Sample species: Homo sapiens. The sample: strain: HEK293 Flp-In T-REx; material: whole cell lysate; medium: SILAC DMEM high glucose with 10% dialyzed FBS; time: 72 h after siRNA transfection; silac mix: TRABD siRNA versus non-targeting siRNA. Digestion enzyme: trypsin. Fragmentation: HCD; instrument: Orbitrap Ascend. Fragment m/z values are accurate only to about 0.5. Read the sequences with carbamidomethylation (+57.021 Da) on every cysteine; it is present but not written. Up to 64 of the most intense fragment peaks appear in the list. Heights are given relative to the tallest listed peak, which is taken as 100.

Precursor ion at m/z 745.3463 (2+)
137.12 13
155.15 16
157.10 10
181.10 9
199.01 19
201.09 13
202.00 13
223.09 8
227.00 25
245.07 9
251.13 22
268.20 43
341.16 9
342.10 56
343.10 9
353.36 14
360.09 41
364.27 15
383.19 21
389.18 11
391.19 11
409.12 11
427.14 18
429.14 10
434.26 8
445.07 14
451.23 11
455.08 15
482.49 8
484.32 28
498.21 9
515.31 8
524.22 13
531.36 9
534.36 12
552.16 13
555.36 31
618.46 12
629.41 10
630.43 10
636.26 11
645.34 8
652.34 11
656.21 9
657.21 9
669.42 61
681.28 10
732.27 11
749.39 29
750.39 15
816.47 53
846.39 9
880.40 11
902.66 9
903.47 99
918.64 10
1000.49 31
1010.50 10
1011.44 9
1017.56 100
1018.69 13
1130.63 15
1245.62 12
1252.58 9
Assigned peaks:
155.15,y1 +K[Label:13C(6)15N(2)]
268.20,y2 +L
383.19,y3 +D
484.32,y4 +T
555.36,y5 +A
669.42,y6 +N
816.47,y7 +F
903.47,y8 +S
1017.56,y9 +N
1130.63,y10 +L
1245.62,y11 +D
245.07,b2 +ED
360.09,b3 +D
137.12,y1-H2O
652.34,y6-NH3
1000.49,y9-NH3
227.00,b2-H2O
342.10,b3-H2O
656.21,b6-H2O
657.21,b6-NH3
1018.69,y9 13C
Candidate: EDDLNSFNATDLK[Label:13C(6)15N(2)] [99%]
Matched intensity: 58% | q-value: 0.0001 | Protein match: Leukotriene A-4 hydrolase (LTA4H, P09960) | Protein's organism: Homo sapiens